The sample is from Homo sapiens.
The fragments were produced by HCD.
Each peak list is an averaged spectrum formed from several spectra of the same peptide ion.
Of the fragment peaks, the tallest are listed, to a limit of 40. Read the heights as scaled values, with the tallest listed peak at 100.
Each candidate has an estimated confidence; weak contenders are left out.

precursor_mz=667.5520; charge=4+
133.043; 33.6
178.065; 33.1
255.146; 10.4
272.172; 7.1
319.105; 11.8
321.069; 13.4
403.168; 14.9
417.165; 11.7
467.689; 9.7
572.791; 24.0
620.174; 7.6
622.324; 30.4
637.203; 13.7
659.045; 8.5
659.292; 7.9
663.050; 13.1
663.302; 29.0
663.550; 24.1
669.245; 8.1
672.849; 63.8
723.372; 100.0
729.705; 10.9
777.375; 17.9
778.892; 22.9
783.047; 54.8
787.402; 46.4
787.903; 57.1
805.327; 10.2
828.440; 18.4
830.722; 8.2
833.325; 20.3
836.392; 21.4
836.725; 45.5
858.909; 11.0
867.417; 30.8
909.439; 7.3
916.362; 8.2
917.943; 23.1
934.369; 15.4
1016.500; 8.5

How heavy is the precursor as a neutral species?
It is 2666.179 Da, since (m/z − 1.00728) × 4 gives that value.

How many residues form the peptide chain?
Residues: 21.

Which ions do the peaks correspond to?
| m/z | ion |
|---|---|
| 272.172 | y2 |
| 828.440 | y7 |
| 572.791 | y9 2+ |
| 622.324 | y10 2+ |
| 672.849 | y11 2+ |
| 723.372 | y12 2+ |
| 787.402 | y13 2+ |
| 867.417 | y14 2+ |
| 917.943 | y15 2+ |
| 729.705 | y18 3+ |
| 783.047 | y19 3+ |
| 836.392 | y20 3+ |
| 321.069 | b2 |
| 637.203 | b4 |
| 319.105 | b4 2+ |
| 833.325 | b6 |
| 417.165 | b6 2+ |
| 934.369 | b7 |
| 467.689 | b7 2+ |
| 255.146 | y2-NH3 |
| 778.892 | y13-NH3 2+ |
| 858.909 | y14-NH3 2+ |
| 620.174 | b4-NH3 |
| 916.362 | b7-H2O |
| 133.043 | a1 |
| 805.327 | a6 |
| 663.050 | parent-H2O 4+ |
| 663.302 | parent-NH3 4+ |
| 663.550 | parent-NH3 4+ iso1 |
| 787.903 | y13 2+ iso1 |
| 836.725 | y20 3+ iso1 |

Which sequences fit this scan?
{"C[Carbamidomethyl]C[Carbamidomethyl]C[Carbamidomethyl]RPVTC[Carbamidomethyl]QTTVC[Carbamidomethyl]RPVTC[Carbamidomethyl]VPR": "firm, 99%"}

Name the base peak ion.
m/z: 723.372 | Ion: y12 2+ | Description: the last 12 residues (TTVCRPVTCVPR), charge 2+